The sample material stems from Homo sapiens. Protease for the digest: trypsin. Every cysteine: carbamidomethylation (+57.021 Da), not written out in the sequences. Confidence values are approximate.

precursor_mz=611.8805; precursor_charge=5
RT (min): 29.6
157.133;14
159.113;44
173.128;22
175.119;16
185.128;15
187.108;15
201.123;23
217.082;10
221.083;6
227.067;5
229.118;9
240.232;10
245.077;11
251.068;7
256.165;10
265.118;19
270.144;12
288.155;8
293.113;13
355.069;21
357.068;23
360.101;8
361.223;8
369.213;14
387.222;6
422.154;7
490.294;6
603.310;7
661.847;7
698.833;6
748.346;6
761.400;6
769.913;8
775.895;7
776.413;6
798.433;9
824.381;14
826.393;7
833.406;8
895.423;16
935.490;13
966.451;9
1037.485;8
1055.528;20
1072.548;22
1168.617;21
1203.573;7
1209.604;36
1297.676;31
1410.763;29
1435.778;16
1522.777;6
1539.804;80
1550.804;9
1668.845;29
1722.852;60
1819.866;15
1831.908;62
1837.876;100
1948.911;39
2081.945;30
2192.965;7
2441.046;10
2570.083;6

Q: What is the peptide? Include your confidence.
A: SVTVVEDDEDEDGDDLLHHHHVSGSRR
Confidence: very high

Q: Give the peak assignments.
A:
175.119  y1+
798.433  y7+
935.490  y8+
1072.548  y9+
1209.604  y10+
661.847  y11++
1435.778  y12+
1550.804  y13+
775.895  y13++
1722.852  y15+
1837.876  y16+
2081.945  y18+
2441.046  y21+
2570.083  y22+
187.108  b2+
288.155  b3+
387.222  b4+
1055.528  y9-NH3+
1819.866  y16-H2O+
1948.911  y17-H2O+
2192.965  y19-H2O+
270.144  b3-H2O+
369.213  b4-H2O+
159.113  a2+
173.128  int(VT-CO)
201.123  int(VT)
217.082  int(ED-CO)
227.067  int(ED-H2O)
229.118  int(VE)
245.077  int(ED)
360.101  int(EDD)

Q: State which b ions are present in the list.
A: b2, b3 and b4.

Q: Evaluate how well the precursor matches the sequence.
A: The calculated m/z comes out at 611.8805, for an error of -0.1 ppm.

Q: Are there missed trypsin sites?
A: 1, located after R26.